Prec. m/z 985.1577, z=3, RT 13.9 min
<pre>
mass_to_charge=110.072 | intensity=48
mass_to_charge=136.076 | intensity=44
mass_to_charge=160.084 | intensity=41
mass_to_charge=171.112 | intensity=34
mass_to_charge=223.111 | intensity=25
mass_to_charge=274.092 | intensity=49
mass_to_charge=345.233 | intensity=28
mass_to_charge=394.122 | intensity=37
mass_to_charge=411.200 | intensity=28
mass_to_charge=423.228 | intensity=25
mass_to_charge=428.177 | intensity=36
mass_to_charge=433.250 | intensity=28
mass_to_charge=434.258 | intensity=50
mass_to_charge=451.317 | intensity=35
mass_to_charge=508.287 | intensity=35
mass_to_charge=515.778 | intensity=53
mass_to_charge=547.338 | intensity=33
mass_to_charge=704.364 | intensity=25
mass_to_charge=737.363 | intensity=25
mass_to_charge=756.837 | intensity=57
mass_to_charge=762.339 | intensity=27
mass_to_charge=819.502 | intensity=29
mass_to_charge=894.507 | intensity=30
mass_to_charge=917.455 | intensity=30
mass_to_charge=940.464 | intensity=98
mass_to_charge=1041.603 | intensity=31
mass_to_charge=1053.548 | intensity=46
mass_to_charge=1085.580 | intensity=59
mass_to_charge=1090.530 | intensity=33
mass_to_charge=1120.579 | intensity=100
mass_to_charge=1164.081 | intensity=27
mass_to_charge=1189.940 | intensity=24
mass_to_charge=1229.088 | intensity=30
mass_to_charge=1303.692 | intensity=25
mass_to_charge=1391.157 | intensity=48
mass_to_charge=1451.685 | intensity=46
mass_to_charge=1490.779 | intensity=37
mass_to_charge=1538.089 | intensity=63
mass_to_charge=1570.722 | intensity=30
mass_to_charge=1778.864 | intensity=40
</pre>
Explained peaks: 508.29 (y4) | 1120.58 (y9) | 1451.69 (y12 +TDD) | 434.26 (b1 +[+304.2071]-E) | 547.34 (b2 +I) | 940.46 (b5 +YDD) | 1053.55 (b6 +L) | 917.46 (b13^2) | 1570.72 (y13-H2O) | 110.07 (H immonium) | 136.08 (Y immonium)
Rank 1: [+304.2071]-EIYDDLQALHTDDPLTWDYVAR
Conf.: strong, 90%
Modifications: a TMTpro tag on the N-terminus | Theoretical neutral mass: 2952.4466 Da | Cleavages seen: 7 of 21 | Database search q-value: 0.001 | Source protein: U3 small nucleolar RNA-associated protein 6 homolog (UTP6, Q9NYH9) | Neutral mass: 2952.451 Da | Order not fixed by the main ion series: Y3-D5, Q7-H10, T11-D13, P14-D18, Y19-R22

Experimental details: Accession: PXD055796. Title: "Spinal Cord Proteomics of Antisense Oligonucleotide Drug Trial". The sample was prepared from Homo sapiens. Recorded for this sample: run type: fraction series; material: spinal cord tissue; extract: high-pH reversed-phase peptide fraction; fraction: 55. Protein cleavage by trypsin. Acquired on Orbitrap Astral with HCD.